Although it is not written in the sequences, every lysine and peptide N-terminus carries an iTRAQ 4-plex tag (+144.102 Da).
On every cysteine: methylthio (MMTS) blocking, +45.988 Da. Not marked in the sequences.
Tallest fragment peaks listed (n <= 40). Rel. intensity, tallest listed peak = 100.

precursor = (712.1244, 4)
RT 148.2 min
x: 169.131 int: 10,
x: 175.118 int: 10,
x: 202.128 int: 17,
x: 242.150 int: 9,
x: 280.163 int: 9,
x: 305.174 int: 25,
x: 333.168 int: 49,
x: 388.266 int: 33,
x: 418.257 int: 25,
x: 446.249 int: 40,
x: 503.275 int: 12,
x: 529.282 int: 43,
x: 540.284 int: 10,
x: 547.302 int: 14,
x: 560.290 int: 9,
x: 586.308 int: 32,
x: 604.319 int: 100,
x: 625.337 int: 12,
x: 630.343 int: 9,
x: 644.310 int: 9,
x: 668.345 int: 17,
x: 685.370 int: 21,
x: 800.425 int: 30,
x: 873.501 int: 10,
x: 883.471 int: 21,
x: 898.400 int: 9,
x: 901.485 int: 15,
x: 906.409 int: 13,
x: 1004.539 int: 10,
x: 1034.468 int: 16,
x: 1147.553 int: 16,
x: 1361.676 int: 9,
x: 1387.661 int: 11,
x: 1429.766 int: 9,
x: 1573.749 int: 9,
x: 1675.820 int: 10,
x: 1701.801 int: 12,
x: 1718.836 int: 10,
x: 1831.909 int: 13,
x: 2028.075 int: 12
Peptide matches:
  GMLTGPVTILQWSFVRDDQPRER, probability 90%
Modified residues: only the fixed ones | Formula: C123[13C]3H201N36[15N]O36S | Precursor mass error: -5.0 ppm | Share of listed intensity explained: 70% | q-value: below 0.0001 | Source protein: 5-methyltetrahydropteroyltriglutamate--homocysteine methyltransferase (metE, B5ELU7) | Location: 579-601 | Precursor neutral mass: 2844.468 Da | Residues the ladder does not order: P6-T8, Q11-D18, Q19-E22
Peak annotations:
x: 169.131 int: 10 label: n/a,
x: 175.118 int: 10 label: y1,
x: 202.128 int: 17 label: b1,
x: 242.150 int: 9 label: internal LQ,
x: 280.163 int: 9 label: n/a,
x: 305.174 int: 25 label: a2,
x: 333.168 int: 49 label: b2,
x: 388.266 int: 33 label: n/a,
x: 418.257 int: 25 label: a3,
x: 446.249 int: 40 label: b3,
x: 503.275 int: 12 label: n/a,
x: 529.282 int: 43 label: b4-H2O,
x: 540.284 int: 10 label: y4-NH3,
x: 547.302 int: 14 label: b4,
x: 560.290 int: 9 label: n/a,
x: 586.308 int: 32 label: b5-H2O,
x: 604.319 int: 100 label: b5,
x: 625.337 int: 12 label: n/a,
x: 630.343 int: 9 label: n/a,
x: 644.310 int: 9 label: n/a,
x: 668.345 int: 17 label: y5-NH3,
x: 685.370 int: 21 label: y5,
x: 800.425 int: 30 label: n/a,
x: 873.501 int: 10 label: n/a,
x: 883.471 int: 21 label: b8-H2O,
x: 898.400 int: 9 label: y7-NH3,
x: 901.485 int: 15 label: b8,
x: 906.409 int: 13 label: n/a,
x: 1004.539 int: 10 label: n/a,
x: 1034.468 int: 16 label: n/a,
x: 1147.553 int: 16 label: n/a,
x: 1361.676 int: 9 label: n/a,
x: 1387.661 int: 11 label: y11-NH3,
x: 1429.766 int: 9 label: n/a,
x: 1573.749 int: 9 label: y12-NH3,
x: 1675.820 int: 10 label: n/a,
x: 1701.801 int: 12 label: y13-NH3,
x: 1718.836 int: 10 label: y13,
x: 1831.909 int: 13 label: y14,
x: 2028.075 int: 12 label: b17-H2O

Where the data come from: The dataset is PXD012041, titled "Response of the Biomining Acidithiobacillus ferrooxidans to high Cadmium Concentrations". Organism(s): Acidithiobacillus ferrooxidans ATCC 53993. Experimental condition: strain: ATCC 53993; material: cells; itraq mix: control (114), adapted to 100 mM CdSO4 (115), 60 min shock in 75 mM CdSO4 (116). The proteins were cleaved with trypsin. Mass spectrometer: TripleTOF 5600.